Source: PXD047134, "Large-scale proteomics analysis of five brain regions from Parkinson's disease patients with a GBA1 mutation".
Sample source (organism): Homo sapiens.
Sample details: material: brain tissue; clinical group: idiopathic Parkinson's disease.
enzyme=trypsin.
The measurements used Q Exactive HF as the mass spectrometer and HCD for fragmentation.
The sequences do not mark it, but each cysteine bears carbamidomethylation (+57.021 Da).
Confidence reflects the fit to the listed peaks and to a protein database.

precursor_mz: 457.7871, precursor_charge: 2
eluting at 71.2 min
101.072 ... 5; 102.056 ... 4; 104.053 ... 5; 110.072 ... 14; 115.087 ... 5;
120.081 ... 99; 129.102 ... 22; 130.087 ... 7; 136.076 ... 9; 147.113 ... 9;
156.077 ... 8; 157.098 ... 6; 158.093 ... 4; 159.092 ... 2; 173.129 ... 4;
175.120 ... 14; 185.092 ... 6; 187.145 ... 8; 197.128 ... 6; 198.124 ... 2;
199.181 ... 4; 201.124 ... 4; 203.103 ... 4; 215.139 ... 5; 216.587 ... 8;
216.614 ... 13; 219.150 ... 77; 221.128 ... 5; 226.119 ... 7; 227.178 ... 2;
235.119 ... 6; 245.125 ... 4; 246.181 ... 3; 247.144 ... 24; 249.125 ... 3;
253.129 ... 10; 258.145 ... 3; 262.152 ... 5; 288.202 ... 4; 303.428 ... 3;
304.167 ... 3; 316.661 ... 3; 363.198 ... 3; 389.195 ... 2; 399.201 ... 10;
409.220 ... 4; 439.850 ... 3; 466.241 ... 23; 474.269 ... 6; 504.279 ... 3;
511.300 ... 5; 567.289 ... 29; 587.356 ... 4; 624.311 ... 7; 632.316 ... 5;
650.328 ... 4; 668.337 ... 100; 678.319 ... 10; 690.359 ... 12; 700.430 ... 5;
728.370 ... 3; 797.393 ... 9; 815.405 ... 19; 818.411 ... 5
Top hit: TLILDALR
Estimated confidence: 90%
Other possibilities: LTLLAQQK [5%]
PTMs: none | Elemental formula: C41H75N11O12 | Monoisotopic mass: 913.5597 Da | Protein: Transcription factor HES-4 (HES4, Q9HCC6) | Measured neutral mass: 913.560 Da | Order taken from the database: T1-L2, D5-A6
Assignments (top candidate):
ion	m/z
y1-NH3	158.093
y1	175.120
a2	187.145
b2-H2O	197.128
b2	215.139
y2	288.202
y4	474.269
y5	587.356
y6	700.430
Another precursor seems to contribute: VFTTGFSR [z=2] - b2 247.144, y2 262.152, y3 409.220, y4 466.241, y5 567.289, y6 668.337, y7 815.405